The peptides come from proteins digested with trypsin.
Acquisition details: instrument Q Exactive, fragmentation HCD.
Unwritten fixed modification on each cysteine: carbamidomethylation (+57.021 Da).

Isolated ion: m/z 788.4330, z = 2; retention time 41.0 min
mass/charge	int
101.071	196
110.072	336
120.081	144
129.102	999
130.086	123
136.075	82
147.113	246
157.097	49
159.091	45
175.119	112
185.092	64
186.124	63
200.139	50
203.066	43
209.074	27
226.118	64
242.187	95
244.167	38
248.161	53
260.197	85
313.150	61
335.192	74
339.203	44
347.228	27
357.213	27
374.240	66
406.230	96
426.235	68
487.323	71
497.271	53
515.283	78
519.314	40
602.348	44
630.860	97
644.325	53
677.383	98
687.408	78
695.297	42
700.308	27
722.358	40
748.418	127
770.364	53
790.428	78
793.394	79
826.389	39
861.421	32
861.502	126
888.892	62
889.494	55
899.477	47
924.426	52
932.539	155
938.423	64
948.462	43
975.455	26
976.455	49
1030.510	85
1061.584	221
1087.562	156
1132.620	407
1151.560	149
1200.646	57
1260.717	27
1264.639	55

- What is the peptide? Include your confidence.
  1. SDLKAEALASAIASTK	0.99

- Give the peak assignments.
  y_1 147.113
y_2 248.161
y_3 335.192
y_4 406.230
y_5 519.314
y_7 677.383
y_8 748.418
y_9 861.502
y_10 932.539
y_11 1061.584
y_12 1132.620
y_13 1260.717
y_13(2+) 630.860
y_14(2+) 687.408
b_2 203.066
b_5 515.283
b_6 644.325
b_9 899.477
y_1-18 129.102
y_1-17 130.086
b_4-18 426.235
b_5-18 497.271
DLK internal 357.213

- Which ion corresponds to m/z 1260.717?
  The peak at m/z 1260.717 is y_13: the last 13 residues (KAEALASAIASTK), charge 1+.

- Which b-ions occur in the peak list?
  b2, b5, b6 and b9.

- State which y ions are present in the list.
  y1, y2, y3, y4, y5, y7, y8, y9, y10, y11, y12, y13 and y14.

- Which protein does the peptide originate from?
  Armadillo repeat-containing protein 1 (ARMC1, Q9NVT9), residues 189 to 204.